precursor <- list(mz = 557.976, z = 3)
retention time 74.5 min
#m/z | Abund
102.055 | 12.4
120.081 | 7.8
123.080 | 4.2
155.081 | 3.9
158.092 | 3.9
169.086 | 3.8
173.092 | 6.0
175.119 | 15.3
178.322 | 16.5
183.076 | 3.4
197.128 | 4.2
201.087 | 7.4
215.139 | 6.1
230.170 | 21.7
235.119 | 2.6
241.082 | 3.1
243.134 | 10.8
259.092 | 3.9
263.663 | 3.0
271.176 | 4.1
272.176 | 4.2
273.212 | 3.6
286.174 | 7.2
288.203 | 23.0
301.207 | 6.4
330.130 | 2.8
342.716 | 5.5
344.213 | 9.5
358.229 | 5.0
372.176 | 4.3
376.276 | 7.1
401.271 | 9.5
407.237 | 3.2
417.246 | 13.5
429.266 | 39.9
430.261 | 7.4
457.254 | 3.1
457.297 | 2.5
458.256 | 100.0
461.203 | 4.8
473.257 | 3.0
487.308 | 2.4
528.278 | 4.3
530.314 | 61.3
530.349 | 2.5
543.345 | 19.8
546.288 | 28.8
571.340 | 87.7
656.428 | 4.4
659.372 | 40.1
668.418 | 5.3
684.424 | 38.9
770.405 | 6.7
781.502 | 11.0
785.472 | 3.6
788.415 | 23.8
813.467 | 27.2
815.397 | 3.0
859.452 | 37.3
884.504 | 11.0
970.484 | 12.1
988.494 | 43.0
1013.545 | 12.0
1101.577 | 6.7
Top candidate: (tmt)-NNLLQ(deam)AELEELR - 99%
Mods: a TMT 6/10/11-plex tag on the N-terminus and deamidation on Q5 | Measured neutral mass: 1670.906 Da
Fragment ions:
* 102.055 = imm. E
* 158.092 = y1-NH3
* 173.092 = internal-Q(deam)A-CO
* 175.119 = y1
* 201.087 = internal-Q(deam)A
* 215.139 = internal-LQ(deam)-CO
* 230.170 = tag ion
* 241.082 = internal-EE-H2O
* 243.134 = internal-LQ(deam)
* 259.092 = internal-EE
* 271.176 = y2-NH3
* 288.203 = y2
* 330.130 = internal-Q(deam)AE
* 344.213 = b1
* 372.176 = internal-ELE
* 417.246 = y3
* 430.261 = a2
* 458.256 = b2
* 528.278 = y4-H2O
* 543.345 = a3
* 546.288 = y4
* 571.340 = b3
* 656.428 = a4
* 659.372 = y5
* 684.424 = b4
* 770.405 = y6-H2O
* 785.472 = a5
* 788.415 = y6
* 813.467 = b5
* 859.452 = y7
* 884.504 = b6
* 970.484 = y8-H2O
* 988.494 = y8
* 1013.545 = b7
* 1101.577 = y9

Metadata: Organism: Mus musculus. Cleaved with trypsin. Tandem mass spectra were obtained on Orbitrap Fusion Lumos.